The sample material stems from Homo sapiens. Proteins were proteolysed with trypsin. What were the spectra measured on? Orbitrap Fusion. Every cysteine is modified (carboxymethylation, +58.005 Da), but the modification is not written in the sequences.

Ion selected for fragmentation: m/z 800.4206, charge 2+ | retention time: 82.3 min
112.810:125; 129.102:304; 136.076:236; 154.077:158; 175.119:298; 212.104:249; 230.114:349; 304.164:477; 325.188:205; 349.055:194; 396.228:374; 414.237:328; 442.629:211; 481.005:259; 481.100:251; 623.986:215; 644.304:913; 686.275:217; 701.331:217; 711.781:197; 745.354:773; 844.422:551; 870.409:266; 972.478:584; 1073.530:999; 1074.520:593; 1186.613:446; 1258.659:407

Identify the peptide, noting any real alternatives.
GATLALTQVTPQDER (prob. 0.99)

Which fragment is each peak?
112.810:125 ?; 129.102:304 ?; 136.076:236 ?; 154.077:158 ?; 175.119:298 y1; 212.104:249 b3-H2O; 230.114:349 b3; 304.164:477 y2; 325.188:205 b4-H2O; 349.055:194 ?; 396.228:374 b5-H2O; 414.237:328 b5; 442.629:211 ?; 481.005:259 ?; 481.100:251 ?; 623.986:215 ?; 644.304:913 y5; 686.275:217 ?; 701.331:217 ?; 711.781:197 ?; 745.354:773 y6; 844.422:551 y7; 870.409:266 ?; 972.478:584 y8; 1073.530:999 y9; 1074.520:593 ?; 1186.613:446 y10; 1258.659:407 ?